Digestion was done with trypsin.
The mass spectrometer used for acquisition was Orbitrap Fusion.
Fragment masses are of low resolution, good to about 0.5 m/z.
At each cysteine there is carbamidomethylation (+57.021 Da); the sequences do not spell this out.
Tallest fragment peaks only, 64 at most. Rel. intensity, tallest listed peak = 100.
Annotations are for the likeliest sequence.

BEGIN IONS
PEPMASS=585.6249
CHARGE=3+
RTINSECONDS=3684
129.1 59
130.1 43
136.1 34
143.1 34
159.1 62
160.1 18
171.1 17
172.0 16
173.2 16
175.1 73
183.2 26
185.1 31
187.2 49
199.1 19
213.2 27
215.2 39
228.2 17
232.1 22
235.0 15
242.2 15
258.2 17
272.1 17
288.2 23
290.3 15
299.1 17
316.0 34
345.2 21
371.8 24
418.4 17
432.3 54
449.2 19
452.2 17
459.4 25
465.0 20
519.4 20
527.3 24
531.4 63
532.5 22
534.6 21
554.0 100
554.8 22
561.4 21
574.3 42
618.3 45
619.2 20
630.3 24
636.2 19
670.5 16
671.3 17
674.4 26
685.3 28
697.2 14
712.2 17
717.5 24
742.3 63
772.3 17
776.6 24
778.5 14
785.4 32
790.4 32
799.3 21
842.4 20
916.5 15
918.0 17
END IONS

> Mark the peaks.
{"129.1": "b2++", "175.1": "y1", "213.2": "y3++", "288.2": "y2", "459.4": "b4", "465.0": "b9++", "712.2": "b7-NH3"}

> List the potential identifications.
KQDSQAAAQAMAEHIR
Posterior probability: 0.95

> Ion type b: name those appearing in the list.
b2, b4 and b9.

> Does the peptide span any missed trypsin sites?
1, namely after K1.

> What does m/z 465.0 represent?
The m/z 465.0 peak is b9++, meaning the first 9 residues (KQDSQAAAQ), charge 2+.

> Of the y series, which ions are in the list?
y1, y2 and y3.